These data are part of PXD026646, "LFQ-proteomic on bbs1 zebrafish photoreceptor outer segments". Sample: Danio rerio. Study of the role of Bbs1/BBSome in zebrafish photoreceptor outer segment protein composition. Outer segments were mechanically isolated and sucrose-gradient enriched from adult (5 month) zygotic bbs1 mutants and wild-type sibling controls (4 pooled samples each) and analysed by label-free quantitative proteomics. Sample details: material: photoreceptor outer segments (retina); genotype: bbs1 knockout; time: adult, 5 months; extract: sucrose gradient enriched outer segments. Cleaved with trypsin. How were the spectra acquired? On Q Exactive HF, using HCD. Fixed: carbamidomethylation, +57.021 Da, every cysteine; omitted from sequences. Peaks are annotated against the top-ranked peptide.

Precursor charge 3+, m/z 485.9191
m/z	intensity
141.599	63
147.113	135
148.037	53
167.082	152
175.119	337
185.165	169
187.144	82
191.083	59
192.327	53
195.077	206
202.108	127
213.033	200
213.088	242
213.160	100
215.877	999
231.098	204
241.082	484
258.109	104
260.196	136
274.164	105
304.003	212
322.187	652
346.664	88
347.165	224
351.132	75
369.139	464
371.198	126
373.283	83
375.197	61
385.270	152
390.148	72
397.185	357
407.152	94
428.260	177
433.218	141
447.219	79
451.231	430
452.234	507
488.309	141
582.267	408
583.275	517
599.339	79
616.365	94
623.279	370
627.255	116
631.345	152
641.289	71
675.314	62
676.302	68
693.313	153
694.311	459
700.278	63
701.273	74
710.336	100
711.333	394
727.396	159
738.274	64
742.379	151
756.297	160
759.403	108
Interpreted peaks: 147.113 = y1+ +K | 260.196 = y2+ +L | 373.283 = y3+ +I | 187.144 = y3++ | 488.309 = y4+ +D | 616.365 = y5+ +Q | 599.339 = y10++ | 641.289 = b5+ | 727.396 = y6-NH3+ | 241.082 = b2-H2O+ | 397.185 = b3-H2O+ | 623.279 = b5-H2O+ | 694.311 = b6-H2O+ | 231.098 = a2+
First choice: EERPEAQQDILK
Confidence: 0.99
PTMs: none; Chemical formula: C61H102N18O23; Monoisotopic mass: 1454.7365 Da; Precursor error: -0.7 ppm; Share of listed intensity explained: 24%; Bonds covered: 7 of 11; Protein match: Palmitoyltransferase ZDHHC20-A (zdhhc20a, F1Q7H8); Protein positions: 94-105